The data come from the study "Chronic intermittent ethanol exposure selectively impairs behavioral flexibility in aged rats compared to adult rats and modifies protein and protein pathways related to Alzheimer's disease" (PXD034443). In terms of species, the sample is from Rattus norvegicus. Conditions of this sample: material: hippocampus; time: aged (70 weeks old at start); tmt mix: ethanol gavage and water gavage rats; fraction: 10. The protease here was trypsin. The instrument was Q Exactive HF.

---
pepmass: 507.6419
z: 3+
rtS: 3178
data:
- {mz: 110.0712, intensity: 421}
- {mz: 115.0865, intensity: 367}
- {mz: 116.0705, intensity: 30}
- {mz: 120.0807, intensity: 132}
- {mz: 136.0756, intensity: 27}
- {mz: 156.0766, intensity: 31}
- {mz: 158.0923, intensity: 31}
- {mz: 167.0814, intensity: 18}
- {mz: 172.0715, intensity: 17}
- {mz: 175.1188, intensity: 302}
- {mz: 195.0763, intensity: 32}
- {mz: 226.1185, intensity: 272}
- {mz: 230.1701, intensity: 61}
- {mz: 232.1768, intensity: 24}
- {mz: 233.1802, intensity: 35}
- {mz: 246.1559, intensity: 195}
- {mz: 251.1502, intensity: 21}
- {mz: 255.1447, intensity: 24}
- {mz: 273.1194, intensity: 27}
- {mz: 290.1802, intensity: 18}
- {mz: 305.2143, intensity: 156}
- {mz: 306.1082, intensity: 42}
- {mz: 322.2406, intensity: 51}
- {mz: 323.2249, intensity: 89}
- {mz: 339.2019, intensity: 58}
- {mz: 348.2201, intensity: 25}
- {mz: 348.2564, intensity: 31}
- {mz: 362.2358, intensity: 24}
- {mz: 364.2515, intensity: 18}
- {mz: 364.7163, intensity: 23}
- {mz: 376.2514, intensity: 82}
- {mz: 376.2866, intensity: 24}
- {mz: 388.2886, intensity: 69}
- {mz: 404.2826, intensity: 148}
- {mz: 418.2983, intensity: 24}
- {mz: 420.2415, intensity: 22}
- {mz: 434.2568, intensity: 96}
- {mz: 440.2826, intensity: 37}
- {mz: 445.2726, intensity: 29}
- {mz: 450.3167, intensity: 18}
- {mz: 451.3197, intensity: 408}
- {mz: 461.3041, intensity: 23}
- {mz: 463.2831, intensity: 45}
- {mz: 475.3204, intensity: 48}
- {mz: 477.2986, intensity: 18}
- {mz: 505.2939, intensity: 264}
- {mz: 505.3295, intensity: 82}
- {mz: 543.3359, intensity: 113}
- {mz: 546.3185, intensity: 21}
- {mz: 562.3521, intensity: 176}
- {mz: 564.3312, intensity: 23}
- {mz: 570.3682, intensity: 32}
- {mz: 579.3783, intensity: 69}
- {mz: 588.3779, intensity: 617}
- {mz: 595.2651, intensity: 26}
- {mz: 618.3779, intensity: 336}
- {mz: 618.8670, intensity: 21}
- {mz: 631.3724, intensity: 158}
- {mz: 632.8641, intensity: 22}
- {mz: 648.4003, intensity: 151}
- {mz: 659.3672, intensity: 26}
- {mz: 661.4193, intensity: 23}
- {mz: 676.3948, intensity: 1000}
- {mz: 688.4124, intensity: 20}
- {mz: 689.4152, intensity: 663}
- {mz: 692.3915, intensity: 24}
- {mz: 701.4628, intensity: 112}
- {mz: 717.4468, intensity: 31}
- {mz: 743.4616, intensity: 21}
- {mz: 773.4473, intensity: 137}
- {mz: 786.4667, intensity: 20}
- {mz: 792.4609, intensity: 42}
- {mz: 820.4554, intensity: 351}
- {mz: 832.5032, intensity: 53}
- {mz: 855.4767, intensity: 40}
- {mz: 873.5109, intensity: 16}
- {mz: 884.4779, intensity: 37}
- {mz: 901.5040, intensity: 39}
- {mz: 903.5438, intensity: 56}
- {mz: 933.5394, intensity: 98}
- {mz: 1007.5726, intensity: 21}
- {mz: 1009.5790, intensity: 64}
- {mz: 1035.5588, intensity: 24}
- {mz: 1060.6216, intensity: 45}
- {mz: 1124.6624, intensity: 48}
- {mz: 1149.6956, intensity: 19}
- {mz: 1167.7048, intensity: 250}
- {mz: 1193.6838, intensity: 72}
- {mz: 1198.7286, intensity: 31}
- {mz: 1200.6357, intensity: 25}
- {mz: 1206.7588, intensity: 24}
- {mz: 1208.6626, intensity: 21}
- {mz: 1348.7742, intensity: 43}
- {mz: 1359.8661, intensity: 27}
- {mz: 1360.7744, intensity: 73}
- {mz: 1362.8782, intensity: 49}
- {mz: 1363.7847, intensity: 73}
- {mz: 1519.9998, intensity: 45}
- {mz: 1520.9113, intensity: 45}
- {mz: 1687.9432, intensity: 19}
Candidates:
1) [TMTpro]-EAIAMLHK[TMTpro] (high, 99%)
Mods: a TMTpro tag on the N-terminus and a TMTpro tag on K8
Elemental formula: C56[13C]14H119N13[15N]4O17S
Species: Rattus norvegicus
Precursor neutral mass: 1519.904 Da
Labelled peaks: y1 +K[TMTpro] = 451.3197, y2 +H = 588.3779, y3 +L = 701.4628, y4 +M = 832.5032, y5 +A = 903.5438, b1 +[TMTpro]-E = 434.2568, b2 +A = 505.2939, b3 +I = 618.3779, b4 +A = 689.4152, b5 +M = 820.4554, b6 +L = 933.5394, y2-18 = 570.3682, a2 = 477.2986, a4 = 661.4193, a5 = 792.4609, precursor = 1520.9113, immonium H = 110.0712, cleaved tag = 305.2143